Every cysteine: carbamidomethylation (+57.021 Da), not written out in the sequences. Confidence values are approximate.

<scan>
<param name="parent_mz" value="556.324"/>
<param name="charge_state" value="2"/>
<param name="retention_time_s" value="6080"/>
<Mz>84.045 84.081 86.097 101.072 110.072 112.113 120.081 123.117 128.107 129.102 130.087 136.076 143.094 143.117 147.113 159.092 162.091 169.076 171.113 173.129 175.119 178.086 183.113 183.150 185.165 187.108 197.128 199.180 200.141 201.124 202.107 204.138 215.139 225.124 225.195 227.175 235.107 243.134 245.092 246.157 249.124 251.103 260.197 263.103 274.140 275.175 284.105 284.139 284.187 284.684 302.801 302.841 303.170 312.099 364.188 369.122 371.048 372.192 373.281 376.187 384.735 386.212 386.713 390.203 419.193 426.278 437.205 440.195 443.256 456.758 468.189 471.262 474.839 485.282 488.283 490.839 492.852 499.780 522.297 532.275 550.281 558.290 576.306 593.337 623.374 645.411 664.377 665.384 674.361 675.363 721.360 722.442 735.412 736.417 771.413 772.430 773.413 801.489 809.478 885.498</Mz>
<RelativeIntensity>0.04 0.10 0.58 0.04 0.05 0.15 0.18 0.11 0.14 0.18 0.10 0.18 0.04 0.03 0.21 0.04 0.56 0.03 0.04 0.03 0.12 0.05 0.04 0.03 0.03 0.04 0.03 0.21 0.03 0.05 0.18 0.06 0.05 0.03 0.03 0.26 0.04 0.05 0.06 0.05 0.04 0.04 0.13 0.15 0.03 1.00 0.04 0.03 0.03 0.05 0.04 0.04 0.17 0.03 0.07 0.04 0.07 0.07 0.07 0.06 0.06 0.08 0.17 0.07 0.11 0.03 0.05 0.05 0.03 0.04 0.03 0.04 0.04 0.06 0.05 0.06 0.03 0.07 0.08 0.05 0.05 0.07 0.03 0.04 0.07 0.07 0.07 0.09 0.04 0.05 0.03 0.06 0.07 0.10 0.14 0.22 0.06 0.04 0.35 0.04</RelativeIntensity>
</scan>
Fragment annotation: 84.08: imm. K-NH3, 86.10: imm. L/I, 112.11: a1, 129.10: y1-H2O, 130.09: y1-NH3, 136.08: imm. Y, 147.11: y1, 260.20: y2, 274.14: internal-SVS, 275.18: a2, 303.17: b2, 364.19: internal-SYL, 372.19: b3-H2O, 373.28: y3, 390.20: b3, 437.21: internal-YSVS, 471.26: b4-H2O, 558.29: b5-H2O, 576.31: b5, 623.37: y5, 721.36: b6-H2O, 722.44: y6, 809.48: y7
ID: [+26.0157]-LYSVSYLLK 80%

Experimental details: The biological material was derived from Mus musculus. Protein cleavage by trypsin. Precursor fragmentation: HCD.